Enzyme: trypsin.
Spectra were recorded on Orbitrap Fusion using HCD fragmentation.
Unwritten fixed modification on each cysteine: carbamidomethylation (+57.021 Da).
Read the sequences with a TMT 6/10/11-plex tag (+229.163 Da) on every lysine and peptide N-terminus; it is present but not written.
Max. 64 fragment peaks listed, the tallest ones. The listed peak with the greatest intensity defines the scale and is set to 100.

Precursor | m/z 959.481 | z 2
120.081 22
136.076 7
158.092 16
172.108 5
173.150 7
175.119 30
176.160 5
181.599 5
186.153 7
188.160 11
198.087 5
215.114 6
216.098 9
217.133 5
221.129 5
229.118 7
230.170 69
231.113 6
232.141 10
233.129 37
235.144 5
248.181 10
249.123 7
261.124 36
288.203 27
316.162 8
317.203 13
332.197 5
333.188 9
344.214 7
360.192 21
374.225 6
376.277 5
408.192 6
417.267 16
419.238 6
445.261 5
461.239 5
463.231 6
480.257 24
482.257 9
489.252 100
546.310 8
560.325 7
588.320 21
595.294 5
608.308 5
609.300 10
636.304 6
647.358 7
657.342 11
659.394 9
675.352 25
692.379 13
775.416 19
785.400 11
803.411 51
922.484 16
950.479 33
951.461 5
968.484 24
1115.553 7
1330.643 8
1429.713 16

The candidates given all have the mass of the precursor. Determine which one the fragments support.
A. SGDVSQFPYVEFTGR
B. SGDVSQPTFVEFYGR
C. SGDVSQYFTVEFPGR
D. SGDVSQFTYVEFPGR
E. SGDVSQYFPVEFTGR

The answer is A. b and y ions matched to peaks: 16 for A, 11 for B, 11 for C, 13 for D and 14 for E.

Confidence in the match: 0.99
Labelled peaks: 175.12 y1, 232.14 y2, 333.19 y3, 480.26 y4, 609.30 y5, 968.48 y8, 1115.55 y9, 1330.64 y11, 1429.71 y12, 317.20 b1, 374.23 b2, 489.25 b3, 588.32 b4, 675.35 b5, 803.41 b6, 950.48 b7, 158.09 y1-NH3, 215.11 y2-NH3, 316.16 y3-NH3, 463.23 y4-NH3, 951.46 y8-NH3, 657.34 b5-H2O, 785.40 b6-H2O, 560.33 a4, 647.36 a5, 775.42 a6, 922.48 a7, 198.09 int. SQ-H2O, 216.10 int. SQ, 221.13 int. FT-CO, 229.12 int. VE, 231.11 int. FT-H2O, 233.13 int. PY-CO, 249.12 int. FT, 261.12 int. PY, 360.19 int. PYV, 408.19 int. FPY, 636.30 int. PYVEF, 120.08 F immonium, 136.08 Y immonium, 230.17 tag ion